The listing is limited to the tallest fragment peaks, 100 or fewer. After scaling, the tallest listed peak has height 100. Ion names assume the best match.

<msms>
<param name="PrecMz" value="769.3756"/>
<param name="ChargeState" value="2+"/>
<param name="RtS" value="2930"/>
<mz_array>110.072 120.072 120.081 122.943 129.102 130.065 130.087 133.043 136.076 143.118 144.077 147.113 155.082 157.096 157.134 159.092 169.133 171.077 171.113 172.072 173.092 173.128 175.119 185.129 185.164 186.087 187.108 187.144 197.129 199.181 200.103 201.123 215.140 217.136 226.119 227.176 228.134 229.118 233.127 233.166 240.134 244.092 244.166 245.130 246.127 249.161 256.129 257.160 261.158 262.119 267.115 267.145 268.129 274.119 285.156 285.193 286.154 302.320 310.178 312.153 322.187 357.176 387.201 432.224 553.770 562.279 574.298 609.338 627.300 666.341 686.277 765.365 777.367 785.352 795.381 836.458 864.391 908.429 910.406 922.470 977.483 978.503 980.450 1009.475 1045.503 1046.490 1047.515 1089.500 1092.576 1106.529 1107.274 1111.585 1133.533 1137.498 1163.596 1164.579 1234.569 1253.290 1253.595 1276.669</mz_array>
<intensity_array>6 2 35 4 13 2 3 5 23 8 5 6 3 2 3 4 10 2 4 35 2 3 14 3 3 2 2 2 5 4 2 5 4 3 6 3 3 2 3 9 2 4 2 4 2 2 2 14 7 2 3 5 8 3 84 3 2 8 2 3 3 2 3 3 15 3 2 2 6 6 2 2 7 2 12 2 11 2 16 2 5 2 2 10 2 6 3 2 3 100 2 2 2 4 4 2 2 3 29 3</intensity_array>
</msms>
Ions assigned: 175.12 (y1 +R) | 322.19 (y2 +F) | 666.34 (y5 +NMV) | 795.38 (y6 +E) | 910.41 (y7 +D) | 1009.48 (y8 +V) | 1106.53 (y9 +P) | 553.77 (y9++) | 1253.60 (y10 +F) | 627.30 (y10++) | 172.07 (b2 +NG) | 285.16 (b3 +L) | 432.22 (b4 +F) | 777.37 (y6-H2O) | 1089.50 (y9-NH3) | 267.15 (b3-H2O) | 268.13 (b3-NH3) | 144.08 (a2) | 257.16 (a3) | 143.12 (int GL-CO) | 169.13 (int PV-CO) | 171.11 (int GL) | 197.13 (int PV) | 217.14 (int FP-CO) | 233.17 (int LF-CO) | 244.09 (int EN) | 245.13 (int FP) | 261.16 (int LF) | 312.15 (int PVD) | 686.28 (int PVDENM) | 120.08 (immonium F)
Ranked matches:
1. NGLFPVDENMVFR (almost certain)
PTMs: none
Molecular formula: C69H104N18O20S
Precursor error: -1.9 ppm
Matched intensity: 66%
Order not fixed by the main ion series: N1-G2, N9-V11

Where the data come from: Source organism: Giardia duodenalis assemblage B. Conditions of this sample: strain: WBC6; material: trophozoites; genotype: wild type (untransfected); medium: modified TYI-S-33. Proteins were proteolysed with trypsin. The mass spectrometer used was Q Exactive HF, with HCD as the fragmentation method.